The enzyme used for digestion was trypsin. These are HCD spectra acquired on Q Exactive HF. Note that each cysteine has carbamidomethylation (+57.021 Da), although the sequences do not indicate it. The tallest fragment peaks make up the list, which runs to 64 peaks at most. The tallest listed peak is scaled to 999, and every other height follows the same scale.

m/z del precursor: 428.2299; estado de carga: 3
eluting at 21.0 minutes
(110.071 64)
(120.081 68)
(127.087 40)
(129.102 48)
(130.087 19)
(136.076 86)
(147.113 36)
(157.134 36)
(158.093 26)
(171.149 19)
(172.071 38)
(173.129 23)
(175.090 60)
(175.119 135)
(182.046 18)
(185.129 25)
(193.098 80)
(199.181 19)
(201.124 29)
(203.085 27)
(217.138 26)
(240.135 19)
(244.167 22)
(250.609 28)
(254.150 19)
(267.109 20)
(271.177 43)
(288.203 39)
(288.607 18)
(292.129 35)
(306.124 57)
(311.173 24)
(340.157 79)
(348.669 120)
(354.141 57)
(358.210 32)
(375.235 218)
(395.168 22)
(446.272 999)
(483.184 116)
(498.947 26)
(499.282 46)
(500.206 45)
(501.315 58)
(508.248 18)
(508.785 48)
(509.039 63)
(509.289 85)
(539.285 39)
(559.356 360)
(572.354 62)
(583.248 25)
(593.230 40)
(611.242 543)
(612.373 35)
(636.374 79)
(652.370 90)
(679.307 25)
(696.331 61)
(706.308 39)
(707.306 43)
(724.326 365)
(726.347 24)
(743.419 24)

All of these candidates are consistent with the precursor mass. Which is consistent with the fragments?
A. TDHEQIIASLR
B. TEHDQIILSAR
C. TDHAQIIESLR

Candidate A. Matched b and y ions: 10 for A, 7 for B and 4 for C.

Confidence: 99%
Explained peaks: 446.272 -> y4, 611.242 -> b5, 724.326 -> b6, 559.356 -> y5, 375.235 -> y3, 175.119 -> y1, 483.184 -> b4, 110.071 -> imm H, 696.331 -> a6, 354.141 -> b3, 306.124 -> b5^2+, 707.306 -> b6-NH3, 271.177 -> y2-NH3, 593.230 -> b5-H2O, 288.203 -> y2, 157.134 -> int(IA-CO), 358.210 -> y3-NH3, 201.124 -> int(SL), 158.093 -> y1-NH3, 583.248 -> a5, 185.129 -> int(IA), 173.129 -> int(SL-CO), 395.168 -> int(HEQ), 267.109 -> int(HE), 508.248 -> int(HEQI)